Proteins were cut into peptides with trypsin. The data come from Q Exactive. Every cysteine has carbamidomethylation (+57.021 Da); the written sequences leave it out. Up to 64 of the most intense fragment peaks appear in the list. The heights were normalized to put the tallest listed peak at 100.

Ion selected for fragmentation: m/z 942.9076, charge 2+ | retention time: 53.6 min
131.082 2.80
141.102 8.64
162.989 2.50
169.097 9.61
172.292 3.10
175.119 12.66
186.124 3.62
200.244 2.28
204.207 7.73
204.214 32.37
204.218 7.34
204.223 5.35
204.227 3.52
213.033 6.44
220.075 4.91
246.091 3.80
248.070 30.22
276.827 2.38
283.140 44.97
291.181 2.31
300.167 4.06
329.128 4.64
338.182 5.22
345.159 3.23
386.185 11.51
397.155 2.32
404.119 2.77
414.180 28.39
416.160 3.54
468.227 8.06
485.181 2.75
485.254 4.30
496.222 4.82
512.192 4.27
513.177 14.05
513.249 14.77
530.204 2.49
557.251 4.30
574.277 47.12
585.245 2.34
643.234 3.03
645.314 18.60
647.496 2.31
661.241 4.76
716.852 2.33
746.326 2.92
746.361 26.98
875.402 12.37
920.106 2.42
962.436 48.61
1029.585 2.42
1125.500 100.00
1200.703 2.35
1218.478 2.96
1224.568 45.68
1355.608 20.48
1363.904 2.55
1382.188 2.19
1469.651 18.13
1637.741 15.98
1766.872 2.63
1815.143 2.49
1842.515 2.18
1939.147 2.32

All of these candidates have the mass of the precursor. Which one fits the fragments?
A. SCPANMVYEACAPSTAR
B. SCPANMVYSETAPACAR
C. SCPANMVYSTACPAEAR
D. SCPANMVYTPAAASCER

It is B, SCPANMVYSETAPACAR. The matched b and y ions number 11 for A, 15 for B, 12 for C and 11 for D.

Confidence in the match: confident, 99%
Peak annotations: int. PA-CO at 141.102; int. PA at 169.097; y1 at 175.119; a2 at 220.075; int. NM at 246.091; b2 at 248.070; int. PAN at 283.140; int. CPA at 329.128; int. NMV at 345.159; int. PANM at 414.180; b4 at 416.160; b5-H2O at 512.192; b5-NH3 at 513.177; int. PANMV at 513.249; b5 at 530.204; y5-NH3 at 557.251; y5 at 574.277; b6-H2O at 643.234; y6 at 645.314; b6 at 661.241; y7 at 746.361; y8 at 875.402; y9 at 962.436; y10 at 1125.500; y11 at 1224.568; y12 at 1355.608; y13 at 1469.651; y15 at 1637.741